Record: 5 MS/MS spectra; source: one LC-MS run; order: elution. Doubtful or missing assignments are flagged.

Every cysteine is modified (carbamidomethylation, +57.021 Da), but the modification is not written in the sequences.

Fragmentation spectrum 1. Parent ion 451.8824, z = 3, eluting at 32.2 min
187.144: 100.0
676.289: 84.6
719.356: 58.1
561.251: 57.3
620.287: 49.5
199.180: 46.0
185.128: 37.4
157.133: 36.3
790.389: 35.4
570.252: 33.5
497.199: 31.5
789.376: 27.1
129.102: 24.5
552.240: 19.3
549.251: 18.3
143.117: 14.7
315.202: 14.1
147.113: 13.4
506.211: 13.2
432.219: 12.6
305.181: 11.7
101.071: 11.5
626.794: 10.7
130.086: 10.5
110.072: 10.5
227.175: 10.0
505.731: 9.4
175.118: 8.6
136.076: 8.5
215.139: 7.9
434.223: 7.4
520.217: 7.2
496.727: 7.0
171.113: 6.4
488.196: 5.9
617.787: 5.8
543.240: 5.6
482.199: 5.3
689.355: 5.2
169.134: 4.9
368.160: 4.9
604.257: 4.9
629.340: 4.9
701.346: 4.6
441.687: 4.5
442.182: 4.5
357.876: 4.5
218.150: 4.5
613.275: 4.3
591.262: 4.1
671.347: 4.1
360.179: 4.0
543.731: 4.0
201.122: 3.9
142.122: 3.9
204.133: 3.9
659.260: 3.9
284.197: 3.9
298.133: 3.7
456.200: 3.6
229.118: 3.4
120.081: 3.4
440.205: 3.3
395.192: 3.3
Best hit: TIEVSAERDPAK, carrying a calcium ion in place of two protons (+37.947 Da) at an undetermined site - high
Protein: Glyceraldehyde-3-phosphate dehydrogenase (BATR1942_14955, A0ABM5M1G9)
Species: Bacillus atrophaeus
Explained peaks:
187.144: 100.0 "a2"
676.289: 84.6 "unknown"
719.356: 58.1 "unknown"
561.251: 57.3 "y10-H2O++"
620.287: 49.5 "unknown"
199.180: 46.0 "unknown"
185.128: 37.4 "unknown"
157.133: 36.3 "unknown"
790.389: 35.4 "unknown"
570.252: 33.5 "y10++"
497.199: 31.5 "unknown"
789.376: 27.1 "unknown"
129.102: 24.5 "y1-H2O"
552.240: 19.3 "unknown"
549.251: 18.3 "unknown"
143.117: 14.7 "unknown"
315.202: 14.1 "y3"
147.113: 13.4 "y1"
506.211: 13.2 "unknown"
432.219: 12.6 "unknown"
305.181: 11.7 "unknown"
101.071: 11.5 "unknown"
626.794: 10.7 "y11++"
130.086: 10.5 "y1-NH3"
110.072: 10.5 "unknown"
227.175: 10.0 "unknown"
505.731: 9.4 "y9++"
175.118: 8.6 "unknown"
136.076: 8.5 "unknown"
215.139: 7.9 "b2"
434.223: 7.4 "unknown"
520.217: 7.2 "b9++"
496.727: 7.0 "y9-H2O++"
171.113: 6.4 "unknown"
488.196: 5.9 "unknown"
617.787: 5.8 "y11-H2O++"
543.240: 5.6 "unknown"
482.199: 5.3 "unknown"
689.355: 5.2 "unknown"
169.134: 4.9 "unknown"
368.160: 4.9 "y6-H2O++"
604.257: 4.9 "unknown"
629.340: 4.9 "unknown"
701.346: 4.6 "unknown"
441.687: 4.5 "unknown"
442.182: 4.5 "unknown"
357.876: 4.5 "unknown"
218.150: 4.5 "y2"
613.275: 4.3 "unknown"
591.262: 4.1 "unknown"
671.347: 4.1 "unknown"
360.179: 4.0 "unknown"
543.731: 4.0 "unknown"
201.122: 3.9 "y2-NH3"
142.122: 3.9 "unknown"
204.133: 3.9 "unknown"
659.260: 3.9 "unknown"
284.197: 3.9 "unknown"
298.133: 3.7 "unknown"
456.200: 3.6 "y8++"
229.118: 3.4 "unknown"
120.081: 3.4 "unknown"
440.205: 3.3 "unknown"
395.192: 3.3 "unknown"

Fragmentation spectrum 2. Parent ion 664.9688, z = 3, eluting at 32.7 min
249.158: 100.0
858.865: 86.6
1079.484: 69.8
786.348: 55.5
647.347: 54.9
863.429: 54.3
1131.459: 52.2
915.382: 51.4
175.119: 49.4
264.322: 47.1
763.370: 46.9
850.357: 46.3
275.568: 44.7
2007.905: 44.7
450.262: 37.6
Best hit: YISRDQVSEEETN(+0.98)HER - moderate
Explained peaks:
249.158: 100.0 "a2"
858.865: 86.6 "y14++"
1079.484: 69.8 "unknown"
786.348: 55.5 "y6"
647.347: 54.9 "unknown"
863.429: 54.3 "unknown"
1131.459: 52.2 "y9"
915.382: 51.4 "y7"
175.119: 49.4 "y1"
264.322: 47.1 "unknown"
763.370: 46.9 "b6"
850.357: 46.3 "y14-NH3++"
275.568: 44.7 "unknown"
2007.905: 44.7 "unknown"
450.262: 37.6 "unknown"

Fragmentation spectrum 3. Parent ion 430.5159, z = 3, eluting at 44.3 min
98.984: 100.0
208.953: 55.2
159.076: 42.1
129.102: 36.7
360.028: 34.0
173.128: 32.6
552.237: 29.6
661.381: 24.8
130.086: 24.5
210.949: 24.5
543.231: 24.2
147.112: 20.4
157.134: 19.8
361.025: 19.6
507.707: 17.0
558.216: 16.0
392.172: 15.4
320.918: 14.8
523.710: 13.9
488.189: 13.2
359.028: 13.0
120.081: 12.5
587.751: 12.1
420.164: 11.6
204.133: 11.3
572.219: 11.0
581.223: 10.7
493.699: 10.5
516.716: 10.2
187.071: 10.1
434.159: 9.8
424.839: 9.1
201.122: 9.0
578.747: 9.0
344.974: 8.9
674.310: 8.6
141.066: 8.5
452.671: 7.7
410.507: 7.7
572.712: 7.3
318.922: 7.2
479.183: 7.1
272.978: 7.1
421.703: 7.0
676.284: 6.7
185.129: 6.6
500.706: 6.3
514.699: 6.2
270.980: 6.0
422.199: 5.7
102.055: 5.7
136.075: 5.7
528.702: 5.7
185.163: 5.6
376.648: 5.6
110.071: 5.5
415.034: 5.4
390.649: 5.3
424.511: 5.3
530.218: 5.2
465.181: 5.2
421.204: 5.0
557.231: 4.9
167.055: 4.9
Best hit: DAAVQSQEFEK, carrying a calcium ion in place of two protons (+37.947 Da) at an undetermined site - very low
Explained peaks:
98.984: 100.0 "unknown"
208.953: 55.2 "unknown"
159.076: 42.1 "a2"
129.102: 36.7 "y1-H2O"
360.028: 34.0 "unknown"
173.128: 32.6 "unknown"
552.237: 29.6 "y9++"
661.381: 24.8 "unknown"
130.086: 24.5 "y1-NH3"
210.949: 24.5 "unknown"
543.231: 24.2 "y9-H2O++"
147.112: 20.4 "y1"
157.134: 19.8 "unknown"
361.025: 19.6 "unknown"
507.707: 17.0 "y8-H2O++"
558.216: 16.0 "unknown"
392.172: 15.4 "y10+++"
320.918: 14.8 "unknown"
523.710: 13.9 "unknown"
488.189: 13.2 "unknown"
359.028: 13.0 "unknown"
120.081: 12.5 "immonium F"
587.751: 12.1 "y10++"
420.164: 11.6 "unknown"
204.133: 11.3 "unknown"
572.219: 11.0 "unknown"
581.223: 10.7 "unknown"
493.699: 10.5 "unknown"
516.716: 10.2 "y8++"
187.071: 10.1 "b2"
434.159: 9.8 "unknown"
424.839: 9.1 "p-NH3+++"
201.122: 9.0 "unknown"
578.747: 9.0 "y10-H2O++"
344.974: 8.9 "unknown"
674.310: 8.6 "unknown"
141.066: 8.5 "unknown"
452.671: 7.7 "unknown"
410.507: 7.7 "unknown"
572.712: 7.3 "unknown"
318.922: 7.2 "unknown"
479.183: 7.1 "unknown"
272.978: 7.1 "unknown"
421.703: 7.0 "unknown"
676.284: 6.7 "unknown"
185.129: 6.6 "unknown"
500.706: 6.3 "unknown"
514.699: 6.2 "unknown"
270.980: 6.0 "unknown"
422.199: 5.7 "unknown"
102.055: 5.7 "immonium E"
136.075: 5.7 "unknown"
528.702: 5.7 "unknown"
185.163: 5.6 "unknown"
376.648: 5.6 "unknown"
110.071: 5.5 "unknown"
415.034: 5.4 "unknown"
390.649: 5.3 "unknown"
424.511: 5.3 "p-H2O+++"
530.218: 5.2 "unknown"
465.181: 5.2 "unknown"
421.204: 5.0 "unknown"
557.231: 4.9 "unknown"
167.055: 4.9 "unknown"

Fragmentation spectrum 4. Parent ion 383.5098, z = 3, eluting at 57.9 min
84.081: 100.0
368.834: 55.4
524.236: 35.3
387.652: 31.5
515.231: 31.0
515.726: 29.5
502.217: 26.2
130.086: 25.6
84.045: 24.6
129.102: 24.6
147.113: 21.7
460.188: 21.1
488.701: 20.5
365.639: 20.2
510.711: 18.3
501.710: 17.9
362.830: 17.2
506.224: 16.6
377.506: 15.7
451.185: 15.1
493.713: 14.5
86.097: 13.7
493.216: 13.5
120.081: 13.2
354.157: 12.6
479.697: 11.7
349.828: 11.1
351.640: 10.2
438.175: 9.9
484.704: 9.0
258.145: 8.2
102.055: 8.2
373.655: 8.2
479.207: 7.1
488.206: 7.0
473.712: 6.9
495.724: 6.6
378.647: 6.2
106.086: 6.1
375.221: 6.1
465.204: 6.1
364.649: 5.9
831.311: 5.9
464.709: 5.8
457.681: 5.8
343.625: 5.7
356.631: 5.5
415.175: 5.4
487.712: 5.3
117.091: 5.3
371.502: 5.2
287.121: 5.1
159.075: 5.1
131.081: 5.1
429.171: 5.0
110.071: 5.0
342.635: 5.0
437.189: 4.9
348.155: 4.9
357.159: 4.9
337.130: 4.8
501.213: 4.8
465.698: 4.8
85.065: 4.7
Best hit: TGTVTFEVEK with a calcium ion in place of two protons (+37.947 Da); the site is not settled - low
Explained peaks:
84.081: 100.0 "immonium K-NH3"
368.834: 55.4 "unknown"
524.236: 35.3 "y9++"
387.652: 31.5 "unknown"
515.231: 31.0 "y9-H2O++"
515.726: 29.5 "y9-NH3++"
502.217: 26.2 "unknown"
130.086: 25.6 "y1-NH3"
84.045: 24.6 "immonium E-H2O"
129.102: 24.6 "y1-H2O"
147.113: 21.7 "y1"
460.188: 21.1 "unknown"
488.701: 20.5 "unknown"
365.639: 20.2 "unknown"
510.711: 18.3 "unknown"
501.710: 17.9 "unknown"
362.830: 17.2 "unknown"
506.224: 16.6 "unknown"
377.506: 15.7 "p-H2O+++"
451.185: 15.1 "unknown"
493.713: 14.5 "unknown"
86.097: 13.7 "unknown"
493.216: 13.5 "unknown"
120.081: 13.2 "immonium F"
354.157: 12.6 "unknown"
479.697: 11.7 "unknown"
349.828: 11.1 "y9+++"
351.640: 10.2 "unknown"
438.175: 9.9 "unknown"
484.704: 9.0 "unknown"
258.145: 8.2 "y2-H2O"
102.055: 8.2 "immonium E"
373.655: 8.2 "unknown"
479.207: 7.1 "unknown"
488.206: 7.0 "unknown"
473.712: 6.9 "unknown"
495.724: 6.6 "y8++"
378.647: 6.2 "unknown"
106.086: 6.1 "unknown"
375.221: 6.1 "y3"
465.204: 6.1 "unknown"
364.649: 5.9 "unknown"
831.311: 5.9 "unknown"
464.709: 5.8 "unknown"
457.681: 5.8 "unknown"
343.625: 5.7 "unknown"
356.631: 5.5 "unknown"
415.175: 5.4 "unknown"
487.712: 5.3 "unknown"
117.091: 5.3 "unknown"
371.502: 5.2 "unknown"
287.121: 5.1 "unknown"
159.075: 5.1 "b2"
131.081: 5.1 "a2"
429.171: 5.0 "unknown"
110.071: 5.0 "unknown"
342.635: 5.0 "unknown"
437.189: 4.9 "unknown"
348.155: 4.9 "unknown"
357.159: 4.9 "unknown"
337.130: 4.8 "unknown"
501.213: 4.8 "unknown"
465.698: 4.8 "unknown"
85.065: 4.7 "unknown"

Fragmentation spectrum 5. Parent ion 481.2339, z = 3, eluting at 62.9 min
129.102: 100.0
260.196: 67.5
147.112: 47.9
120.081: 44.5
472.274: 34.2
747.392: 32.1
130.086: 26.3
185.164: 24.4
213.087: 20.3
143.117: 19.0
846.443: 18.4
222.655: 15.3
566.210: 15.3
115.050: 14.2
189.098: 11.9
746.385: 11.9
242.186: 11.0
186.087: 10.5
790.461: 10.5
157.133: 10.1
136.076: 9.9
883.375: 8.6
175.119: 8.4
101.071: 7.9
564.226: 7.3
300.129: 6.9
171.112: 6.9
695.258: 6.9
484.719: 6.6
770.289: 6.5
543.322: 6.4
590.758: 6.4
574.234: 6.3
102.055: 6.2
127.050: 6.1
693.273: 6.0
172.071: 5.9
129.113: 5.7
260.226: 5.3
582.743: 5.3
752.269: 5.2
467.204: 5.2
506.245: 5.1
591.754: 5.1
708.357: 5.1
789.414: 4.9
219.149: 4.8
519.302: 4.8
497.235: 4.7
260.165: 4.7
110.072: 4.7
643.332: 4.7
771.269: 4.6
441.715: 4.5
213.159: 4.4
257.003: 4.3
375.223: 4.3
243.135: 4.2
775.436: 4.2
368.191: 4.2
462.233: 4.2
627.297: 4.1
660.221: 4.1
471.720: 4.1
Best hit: GGGQLEEFKPDIK plus an aluminium ion in place of three protons (+23.958 Da), site not determined - high
Protein: NAD-disulfide oxidoreductase (BATR1942_13880, A0ABM5M0M1)
Species: Bacillus atrophaeus
Explained peaks:
129.102: 100.0 "y1-H2O"
260.196: 67.5 "y2"
147.112: 47.9 "y1"
120.081: 44.5 "immonium F"
472.274: 34.2 "y4"
747.392: 32.1 "unknown"
130.086: 26.3 "y1-NH3"
185.164: 24.4 "unknown"
213.087: 20.3 "unknown"
143.117: 19.0 "unknown"
846.443: 18.4 "unknown"
222.655: 15.3 "unknown"
566.210: 15.3 "b6"
115.050: 14.2 "b2"
189.098: 11.9 "unknown"
746.385: 11.9 "unknown"
242.186: 11.0 "y2-H2O"
186.087: 10.5 "unknown"
790.461: 10.5 "unknown"
157.133: 10.1 "unknown"
136.076: 9.9 "unknown"
883.375: 8.6 "unknown"
175.119: 8.4 "unknown"
101.071: 7.9 "immonium Q"
564.226: 7.3 "unknown"
300.129: 6.9 "b4"
171.112: 6.9 "unknown"
695.258: 6.9 "b7"
484.719: 6.6 "unknown"
770.289: 6.5 "unknown"
543.322: 6.4 "unknown"
590.758: 6.4 "unknown"
574.234: 6.3 "unknown"
102.055: 6.2 "immonium E"
127.050: 6.1 "unknown"
693.273: 6.0 "unknown"
172.071: 5.9 "b3"
129.113: 5.7 "unknown"
260.226: 5.3 "unknown"
582.743: 5.3 "b11-H2O++"
752.269: 5.2 "unknown"
467.204: 5.2 "unknown"
506.245: 5.1 "unknown"
591.754: 5.1 "b11++"
708.357: 5.1 "unknown"
789.414: 4.9 "unknown"
219.149: 4.8 "unknown"
519.302: 4.8 "unknown"
497.235: 4.7 "unknown"
260.165: 4.7 "unknown"
110.072: 4.7 "unknown"
643.332: 4.7 "unknown"
771.269: 4.6 "unknown"
441.715: 4.5 "unknown"
213.159: 4.4 "unknown"
257.003: 4.3 "unknown"
375.223: 4.3 "y3"
243.135: 4.2 "unknown"
775.436: 4.2 "unknown"
368.191: 4.2 "unknown"
462.233: 4.2 "unknown"
627.297: 4.1 "y10-NH3++"
660.221: 4.1 "unknown"
471.720: 4.1 "unknown"

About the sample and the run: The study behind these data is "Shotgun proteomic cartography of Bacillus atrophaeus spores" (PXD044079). Biological source: Bacillus atrophaeus ATCC 9372. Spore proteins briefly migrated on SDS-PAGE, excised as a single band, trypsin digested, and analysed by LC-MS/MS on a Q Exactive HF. Conditions of this sample: strain: ATCC 9372; material: spores; extract: SDS-PAGE single band, trypsin digest. Proteins were cut into peptides with trypsin. Run on Q Exactive HF.